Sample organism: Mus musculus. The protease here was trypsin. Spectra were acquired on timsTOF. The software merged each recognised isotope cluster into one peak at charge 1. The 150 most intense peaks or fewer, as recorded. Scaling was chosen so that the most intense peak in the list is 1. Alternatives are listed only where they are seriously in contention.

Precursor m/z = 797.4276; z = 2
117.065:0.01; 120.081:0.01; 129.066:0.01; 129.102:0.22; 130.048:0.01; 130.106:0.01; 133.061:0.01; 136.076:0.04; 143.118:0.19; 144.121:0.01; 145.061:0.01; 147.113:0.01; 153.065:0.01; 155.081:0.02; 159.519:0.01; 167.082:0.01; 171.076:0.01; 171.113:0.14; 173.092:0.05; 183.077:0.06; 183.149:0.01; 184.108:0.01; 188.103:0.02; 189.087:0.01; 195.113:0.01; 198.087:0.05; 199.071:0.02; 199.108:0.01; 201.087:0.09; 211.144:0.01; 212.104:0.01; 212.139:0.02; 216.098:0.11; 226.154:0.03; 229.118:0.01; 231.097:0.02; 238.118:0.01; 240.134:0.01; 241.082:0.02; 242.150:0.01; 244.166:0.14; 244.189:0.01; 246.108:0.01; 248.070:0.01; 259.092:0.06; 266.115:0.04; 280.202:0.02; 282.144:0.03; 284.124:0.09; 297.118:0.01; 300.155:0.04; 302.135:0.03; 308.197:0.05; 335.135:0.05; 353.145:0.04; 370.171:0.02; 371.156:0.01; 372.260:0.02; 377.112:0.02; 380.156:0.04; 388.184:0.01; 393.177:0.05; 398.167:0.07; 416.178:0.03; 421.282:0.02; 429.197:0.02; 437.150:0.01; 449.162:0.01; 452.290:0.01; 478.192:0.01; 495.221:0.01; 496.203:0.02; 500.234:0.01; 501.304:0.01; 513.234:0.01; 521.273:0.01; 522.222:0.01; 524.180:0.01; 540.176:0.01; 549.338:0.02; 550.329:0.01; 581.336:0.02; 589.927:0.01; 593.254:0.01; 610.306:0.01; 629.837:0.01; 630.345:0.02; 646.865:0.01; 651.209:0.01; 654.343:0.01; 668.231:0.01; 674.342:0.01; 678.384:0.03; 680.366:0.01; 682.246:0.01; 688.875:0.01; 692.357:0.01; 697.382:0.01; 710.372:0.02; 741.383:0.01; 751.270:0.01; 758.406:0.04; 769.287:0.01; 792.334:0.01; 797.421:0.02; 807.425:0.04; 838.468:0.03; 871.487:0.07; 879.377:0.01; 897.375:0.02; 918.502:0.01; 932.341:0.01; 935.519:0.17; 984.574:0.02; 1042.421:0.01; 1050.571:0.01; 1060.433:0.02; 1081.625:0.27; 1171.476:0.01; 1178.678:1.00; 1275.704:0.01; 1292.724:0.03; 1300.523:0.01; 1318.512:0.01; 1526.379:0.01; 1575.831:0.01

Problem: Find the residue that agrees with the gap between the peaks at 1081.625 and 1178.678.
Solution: Here the gap is 97.053, a match for proline (P) with its residue mass of 97.053.

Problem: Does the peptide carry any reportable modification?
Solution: Modifications to report: none.

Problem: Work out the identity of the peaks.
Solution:
* 147.113 = y(1)
* 244.166 = y(2)
* 372.260 = y(3)
* 501.304 = y(4)
* 630.345 = y(5)
* 758.406 = y(6)
* 871.487 = y(7)
* 984.574 = y(8)
* 1081.625 = y(9)
* 1178.678 = y(10)
* 1292.724 = y(11)
* 646.865 = y(11)++
* 697.382 = y(12)++
* 201.087 = b(2)
* 302.135 = b(3)
* 416.178 = b(4)
* 513.234 = b(5)
* 129.102 = y(1)-H2O
* 226.154 = y(2)-H2O
* 741.383 = y(6)-NH3
* 1275.704 = y(11)-NH3
* 688.875 = y(12)-NH3++
* 183.077 = b(2)-H2O
* 284.124 = b(3)-H2O
* 398.167 = b(4)-H2O
* 495.221 = b(5)-H2O
* 496.203 = b(5)-NH3
* 593.254 = b(6)-NH3
* 173.092 = a(2)
* 388.184 = a(4)
* 183.149 = int. PI-CO
* 184.108 = int. NP-CO
* 188.103 = int. TN-CO
* 195.113 = int. PP
* 198.087 = int. TN-H2O
* 211.144 = int. PI
* 212.104 = int. NP
* 216.098 = int. TN
* 231.097 = int. EE-CO
* 241.082 = int. EE-H2O
* 242.150 = int. IQ
* 259.092 = int. EE
* 308.197 = int. PPI
* 421.282 = int. PPII
* 452.290 = int. PIIQ
* 500.234 = int. IQEE
* 549.338 = int. PPIIQ
* 678.384 = int. PPIIQE
* 710.372 = int. PIIQEE
* 130.106 = y(1)-H2O iso1

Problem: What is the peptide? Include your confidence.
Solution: EATNPPIIQEEKPK (0.99)